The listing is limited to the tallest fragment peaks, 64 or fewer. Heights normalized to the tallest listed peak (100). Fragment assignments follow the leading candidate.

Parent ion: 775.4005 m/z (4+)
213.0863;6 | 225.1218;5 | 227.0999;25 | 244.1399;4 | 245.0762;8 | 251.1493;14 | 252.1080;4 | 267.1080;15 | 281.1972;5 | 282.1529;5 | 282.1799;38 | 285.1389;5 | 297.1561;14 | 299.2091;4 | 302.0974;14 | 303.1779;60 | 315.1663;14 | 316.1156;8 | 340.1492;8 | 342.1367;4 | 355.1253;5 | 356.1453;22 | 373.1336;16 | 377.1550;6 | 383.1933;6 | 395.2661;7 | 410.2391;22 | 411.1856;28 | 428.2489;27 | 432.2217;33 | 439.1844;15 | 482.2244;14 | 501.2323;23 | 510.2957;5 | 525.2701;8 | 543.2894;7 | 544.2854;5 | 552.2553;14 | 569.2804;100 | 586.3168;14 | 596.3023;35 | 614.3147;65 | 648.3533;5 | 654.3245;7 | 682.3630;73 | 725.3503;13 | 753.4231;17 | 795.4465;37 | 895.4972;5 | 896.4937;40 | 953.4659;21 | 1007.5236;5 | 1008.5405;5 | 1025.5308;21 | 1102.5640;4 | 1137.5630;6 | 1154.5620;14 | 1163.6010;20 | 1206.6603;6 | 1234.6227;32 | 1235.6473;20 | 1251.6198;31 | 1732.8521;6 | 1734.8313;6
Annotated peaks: y2 303.1779, y3 432.2217, y4 569.2804, y4^2+ 285.1389, y5 682.3630, y6 795.4465, y7 896.4937, y8 1025.5308, y9 1154.5620, y10 1251.6198, y15 1732.8521, y19^2+ 1102.5640, b3 316.1156, b4 373.1336, b5 501.2323, b6 614.3147, b9 895.4972, y4-NH3 552.2553, y8-H2O 1007.5236, y9-NH3 1137.5630, y10-NH3 1234.6227, b4-H2O 355.1253, b6-H2O 596.3023, a6 586.3168, int SR 244.1399, int DE 245.0762, int LH 251.1493, int HE 267.1080, int PLA 282.1799, int EGK-H2O 297.1561, int GKL 299.2091, int DEG 302.0974, int EGK 315.1663, int PEE 356.1453, int LPLA 395.2661, int PPSE 411.1856, int EGKL 428.2489, int PPSEA 482.2244, int PLALD 510.2957
Match: ADEGKLPLALDSRPPSEAPEETLLHEQR
Probability correct: 0.99
Mods: none; Calculated monoisotopic mass: 3097.5680 Da; Error: +1.6 ppm; Share of listed intensity explained: 78%; Cleavages seen: 15 of 27; Neutral mass: 3097.573 Da; Residues whose order the peaks leave open: A1-E3, P7-A9, L10-R13, P14-A18, Q27-R28

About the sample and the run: Digested with trypsin. Fragmented by HCD.